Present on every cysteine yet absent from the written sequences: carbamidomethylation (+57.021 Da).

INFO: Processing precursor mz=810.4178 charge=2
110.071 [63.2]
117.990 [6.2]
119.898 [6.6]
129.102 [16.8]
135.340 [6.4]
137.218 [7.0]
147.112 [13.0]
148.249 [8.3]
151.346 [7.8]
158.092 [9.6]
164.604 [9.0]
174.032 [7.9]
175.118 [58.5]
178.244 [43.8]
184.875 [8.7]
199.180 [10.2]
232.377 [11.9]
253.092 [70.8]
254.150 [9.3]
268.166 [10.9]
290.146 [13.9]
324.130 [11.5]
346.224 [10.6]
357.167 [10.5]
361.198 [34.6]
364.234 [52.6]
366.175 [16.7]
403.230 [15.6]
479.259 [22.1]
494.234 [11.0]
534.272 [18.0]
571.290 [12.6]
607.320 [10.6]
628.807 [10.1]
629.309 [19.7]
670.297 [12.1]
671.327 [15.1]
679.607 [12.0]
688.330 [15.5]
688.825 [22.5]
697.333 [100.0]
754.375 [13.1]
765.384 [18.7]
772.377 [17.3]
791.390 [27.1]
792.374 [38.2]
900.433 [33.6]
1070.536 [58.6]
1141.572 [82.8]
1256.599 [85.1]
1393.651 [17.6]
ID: ILHDAGIQTHMLDR 0.99
Modified residues: none | Elemental formula: C69H114N22O21S | Monoisotopic mass: 1618.8250 Da | Mass error: -2.4 ppm | Share of listed intensity explained: 70% | Backbone bonds with an ion: 12 of 13 | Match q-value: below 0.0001
Fragment annotation:
110.071 [63.2] immonium H
117.990 [6.2] unassigned
119.898 [6.6] unassigned
129.102 [16.8] unassigned
135.340 [6.4] unassigned
137.218 [7.0] unassigned
147.112 [13.0] unassigned
148.249 [8.3] unassigned
151.346 [7.8] unassigned
158.092 [9.6] y1-NH3
164.604 [9.0] unassigned
174.032 [7.9] unassigned
175.118 [58.5] y1
178.244 [43.8] unassigned
184.875 [8.7] unassigned
199.180 [10.2] a2
232.377 [11.9] unassigned
253.092 [70.8] int(HD)
254.150 [9.3] unassigned
268.166 [10.9] unassigned
290.146 [13.9] y2
324.130 [11.5] int(HDA)
346.224 [10.6] b3-H2O
357.167 [10.5] unassigned
361.198 [34.6] unassigned
364.234 [52.6] b3
366.175 [16.7] int(LHD)
403.230 [15.6] y3
479.259 [22.1] b4
494.234 [11.0] unassigned
534.272 [18.0] y4
571.290 [12.6] y10^2+
607.320 [10.6] b6
628.807 [10.1] y11^2+
629.309 [19.7] unassigned
670.297 [12.1] unassigned
671.327 [15.1] y5
679.607 [12.0] unassigned
688.330 [15.5] y12-H2O^2+
688.825 [22.5] y12-NH3^2+
697.333 [100.0] y12^2+
754.375 [13.1] unassigned
765.384 [18.7] unassigned
772.377 [17.3] y6
791.390 [27.1] unassigned
792.374 [38.2] unassigned
900.433 [33.6] y7
1070.536 [58.6] y9
1141.572 [82.8] y10
1256.599 [85.1] y11
1393.651 [17.6] y12

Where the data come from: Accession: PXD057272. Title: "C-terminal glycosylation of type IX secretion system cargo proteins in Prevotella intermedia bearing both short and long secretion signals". Sample: Prevotella intermedia ATCC 25611 = DSM 20706. Sample conditions: strain: ATCC 25611; medium: brain-heart infusion and tryptic soy broth with hemin, vitamin K and cysteine; time: 24 h growth. The proteins had been digested by trypsin. Note that the instrument was Orbitrap Fusion Lumos.